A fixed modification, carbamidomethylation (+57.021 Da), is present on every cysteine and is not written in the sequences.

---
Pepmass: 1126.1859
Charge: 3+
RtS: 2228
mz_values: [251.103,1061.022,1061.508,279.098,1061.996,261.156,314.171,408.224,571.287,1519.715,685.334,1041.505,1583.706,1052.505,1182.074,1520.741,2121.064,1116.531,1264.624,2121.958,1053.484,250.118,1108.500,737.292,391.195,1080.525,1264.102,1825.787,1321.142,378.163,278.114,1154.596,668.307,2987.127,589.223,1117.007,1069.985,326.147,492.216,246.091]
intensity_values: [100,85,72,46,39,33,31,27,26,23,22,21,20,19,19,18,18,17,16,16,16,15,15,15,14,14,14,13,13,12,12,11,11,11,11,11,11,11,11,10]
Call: DYVNNMNYLEPNNYINHNINELNYFNK
Confidence in the match: secure
Chemical formula: C150H214N40O48S | Calculated mass: 3375.5255 Da | Precursor mass error: +3.1 ppm | Explained intensity: 63% | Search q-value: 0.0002 | Precursor neutral mass: 3375.536 Da | Order not shown by the fragments: D1-Y2, N5-M6, N7-Y8, L9-E10, P11-I15, N16-N18, N20-L22, N26-K27
Fragment annotation:
mz,ion
261.16,y2
408.22,y3
571.29,y4
685.33,y5
1041.51,y8
1154.60,y9
1519.72,y12
1061.02,y17++
1182.07,y19++
279.10,b2
378.16,b3
492.22,b4
737.29,b6
391.20,y3-NH3
668.31,y5-NH3
1052.51,y17-NH3++
1116.53,y18-H2O++
1117.01,y18-NH3++
589.22,b5-NH3
251.10,a2
246.09,int. NM
250.12,int. NY-CO
278.11,int. NY
326.15,int. PNN

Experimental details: Sample details: organism: Plasmodium falciparum; strain: NF54; extract: streptavidin pull-down of biotinylated proteins; method: nanoLC-MS/MS Orbitrap Exploris 480 DDA positive mode. The sample was digested using trypsin. Which fragmentation method? HCD.